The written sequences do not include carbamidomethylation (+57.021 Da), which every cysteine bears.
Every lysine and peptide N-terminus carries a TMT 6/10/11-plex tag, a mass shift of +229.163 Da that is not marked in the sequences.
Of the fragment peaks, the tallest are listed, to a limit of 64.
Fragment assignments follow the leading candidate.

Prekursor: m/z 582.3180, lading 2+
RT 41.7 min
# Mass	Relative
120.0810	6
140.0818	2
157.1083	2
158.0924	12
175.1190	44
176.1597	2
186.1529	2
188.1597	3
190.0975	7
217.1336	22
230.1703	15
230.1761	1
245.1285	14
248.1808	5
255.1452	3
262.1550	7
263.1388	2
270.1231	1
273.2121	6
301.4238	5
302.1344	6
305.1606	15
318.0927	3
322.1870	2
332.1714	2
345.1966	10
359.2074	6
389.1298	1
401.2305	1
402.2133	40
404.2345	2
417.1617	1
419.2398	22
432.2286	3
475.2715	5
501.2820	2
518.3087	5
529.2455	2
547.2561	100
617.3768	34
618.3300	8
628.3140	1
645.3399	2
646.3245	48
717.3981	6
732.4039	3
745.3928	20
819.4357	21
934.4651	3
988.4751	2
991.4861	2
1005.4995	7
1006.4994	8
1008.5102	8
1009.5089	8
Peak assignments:
120.0810,imm(F)
157.1083,y1-H2O
158.0924,y1-NH3
175.1190,y1
217.1336,int PF-CO
230.1703,intact tag
245.1285,int PF
302.1344,int SDV
305.1606,y2-NH3
322.1870,y2
345.1966,b1
401.2305,y3-H2O
402.2133,y3-NH3
404.2345,a2
419.2398,y3
432.2286,b2
501.2820,y4-NH3
518.3087,y4
529.2455,b3-H2O
547.2561,b3
617.3768,y5
618.3300,a4
628.3140,b4-H2O
646.3245,b4
717.3981,a5
732.4039,y6
745.3928,b5
819.4357,y7
Interpretation: DSDVVPFR (confidence 0.99)
Modifications: only the fixed ones
Calculated monoisotopic mass: 1162.6185 Da
Precursor mass error: +2.5 ppm
Matched intensity: 82%
Backbone bonds with an ion: 7 of 7
Protein match: SH3 and multiple ankyrin repeat domains protein 3 (Shank3, Q4ACU6)
Location: 340-347
Precursor neutral mass: 1162.621 Da
Order not fixed by the main ion series: none

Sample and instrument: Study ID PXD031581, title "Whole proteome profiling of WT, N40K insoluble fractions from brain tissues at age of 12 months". The sample analysed here came from Mus musculus. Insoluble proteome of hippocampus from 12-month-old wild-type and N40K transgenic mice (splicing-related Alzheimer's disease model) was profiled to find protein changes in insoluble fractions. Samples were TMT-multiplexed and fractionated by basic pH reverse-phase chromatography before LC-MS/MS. Experimental condition: run type: fraction series; material: hippocampus; time: 12 months of age; extract: RIPA-insoluble fraction (8 M urea, 2% SDS); tmt mix: wild type and N40K transgenic; fraction: 29. The enzyme used for digestion was trypsin. Measured on Q Exactive HF (HCD).